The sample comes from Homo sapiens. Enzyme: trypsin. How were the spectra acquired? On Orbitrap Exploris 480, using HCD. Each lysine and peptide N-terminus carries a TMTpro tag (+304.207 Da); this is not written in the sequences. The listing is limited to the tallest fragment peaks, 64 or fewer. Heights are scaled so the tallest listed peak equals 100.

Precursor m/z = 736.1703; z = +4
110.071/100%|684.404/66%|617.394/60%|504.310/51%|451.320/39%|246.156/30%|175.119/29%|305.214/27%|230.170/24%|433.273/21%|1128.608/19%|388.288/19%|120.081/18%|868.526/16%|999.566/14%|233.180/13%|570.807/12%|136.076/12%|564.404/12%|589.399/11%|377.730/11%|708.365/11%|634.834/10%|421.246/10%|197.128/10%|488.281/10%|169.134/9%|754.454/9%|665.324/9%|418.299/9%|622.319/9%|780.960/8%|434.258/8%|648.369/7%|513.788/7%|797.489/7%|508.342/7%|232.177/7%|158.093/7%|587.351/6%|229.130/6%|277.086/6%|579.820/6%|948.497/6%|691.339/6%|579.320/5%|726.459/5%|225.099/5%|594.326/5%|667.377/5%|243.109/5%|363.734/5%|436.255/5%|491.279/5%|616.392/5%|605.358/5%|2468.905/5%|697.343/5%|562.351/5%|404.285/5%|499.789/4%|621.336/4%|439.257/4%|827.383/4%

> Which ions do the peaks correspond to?
175.12 = y1, 246.16 = y2, 488.28 = y4, 587.35 = y5, 684.40 = y6, 797.49 = y7, 868.53 = y8, 999.57 = y9, 1128.61 = y10, 780.96 = y11++, 433.27 = b1, 504.31 = b2, 617.39 = b3, 754.45 = b4, 377.73 = b4++, 421.25 = b5++, 513.79 = b7++, 570.81 = b8++, 634.83 = b9++, 605.36 = b11+++, 648.37 = b12+++, 158.09 = y1-NH3, 229.13 = y2-NH3, 667.38 = y6-NH3, 491.28 = y9-H2O++, 589.40 = a3, 726.46 = a4, 169.13 = internal-PV-CO, 197.13 = internal-PV, 225.10 = internal-HS, 243.11 = internal-QN, 439.26 = internal-PVLE, 562.35 = internal-KE, 110.07 = immonium H, 305.21 = whole tag

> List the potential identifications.
#1 QALHSGQNQLKEMAIPVLEAR 0.99